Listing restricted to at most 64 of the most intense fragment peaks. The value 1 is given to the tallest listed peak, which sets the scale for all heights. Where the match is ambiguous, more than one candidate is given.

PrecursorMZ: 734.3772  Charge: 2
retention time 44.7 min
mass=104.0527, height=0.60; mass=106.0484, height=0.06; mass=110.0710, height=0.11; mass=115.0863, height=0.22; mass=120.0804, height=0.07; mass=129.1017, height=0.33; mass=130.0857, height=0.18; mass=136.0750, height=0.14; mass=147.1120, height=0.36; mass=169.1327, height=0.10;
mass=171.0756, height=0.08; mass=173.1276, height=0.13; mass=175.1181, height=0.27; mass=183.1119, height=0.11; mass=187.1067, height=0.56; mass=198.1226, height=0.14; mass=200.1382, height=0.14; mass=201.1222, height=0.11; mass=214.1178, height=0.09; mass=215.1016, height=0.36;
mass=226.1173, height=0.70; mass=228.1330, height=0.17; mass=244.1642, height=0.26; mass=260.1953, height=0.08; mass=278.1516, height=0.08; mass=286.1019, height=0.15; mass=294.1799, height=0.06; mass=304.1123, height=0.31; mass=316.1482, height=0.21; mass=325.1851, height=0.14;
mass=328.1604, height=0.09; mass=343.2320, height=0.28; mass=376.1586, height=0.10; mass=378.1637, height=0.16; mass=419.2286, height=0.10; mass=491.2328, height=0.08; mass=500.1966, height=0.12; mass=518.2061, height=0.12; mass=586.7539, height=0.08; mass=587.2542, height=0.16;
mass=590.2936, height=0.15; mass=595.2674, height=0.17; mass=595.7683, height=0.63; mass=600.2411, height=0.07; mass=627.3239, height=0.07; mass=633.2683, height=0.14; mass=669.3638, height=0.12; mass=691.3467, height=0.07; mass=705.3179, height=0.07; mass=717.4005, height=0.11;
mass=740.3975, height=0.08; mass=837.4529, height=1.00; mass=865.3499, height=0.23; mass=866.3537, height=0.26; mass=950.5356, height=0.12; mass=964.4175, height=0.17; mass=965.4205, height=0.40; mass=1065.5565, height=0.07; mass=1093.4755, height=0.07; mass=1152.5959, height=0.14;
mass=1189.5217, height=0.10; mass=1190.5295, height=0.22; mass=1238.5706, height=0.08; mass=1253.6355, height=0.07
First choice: DVTSDLPAGHQSLK
Match probability: 0.99
Mass error: +2.3 ppm
Bond coverage: 9 of 13
Taxon: Sparus aurata
Residues the ladder does not order: D1-V2, G9-S12
What each peak is: 110.0710 immonium H | 129.1017 y1-18 | 130.0857 y1-17 | 147.1120 y1 | 187.1067 a2 | 215.1016 b2 | 226.1173 internal PAG | 260.1953 y2 | 286.1019 internal TSD-18 | 304.1123 internal TSD | 316.1482 b3 | 419.2286 y8^2 | 491.2328 internal PAGHQ | 500.1966 b5-18 | 518.2061 b5 | 595.7683 b12-18^2 | 627.3239 y12^2 | 669.3638 y6 | 740.3975 y7 | 837.4529 y8 | 950.5356 y9 | 1065.5565 y10 | 1152.5959 y11 | 1190.5295 b12-18 | 1253.6355 y12
Likely also present: SGMPQVC[Carbamidomethyl]DSC[Carbamidomethyl]PVK, 2+, precursor 732.82. Ions: 343.2320 y3 | 590.2936 y5 | 705.3179 y6 | 865.3499 y7 | 964.4175 y8 | 1189.5217 y10

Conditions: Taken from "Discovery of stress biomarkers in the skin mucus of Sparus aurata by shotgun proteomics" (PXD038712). Derived from Sparus aurata. Peptides were produced with trypsin as the protease. Spectra were acquired on Q Exactive.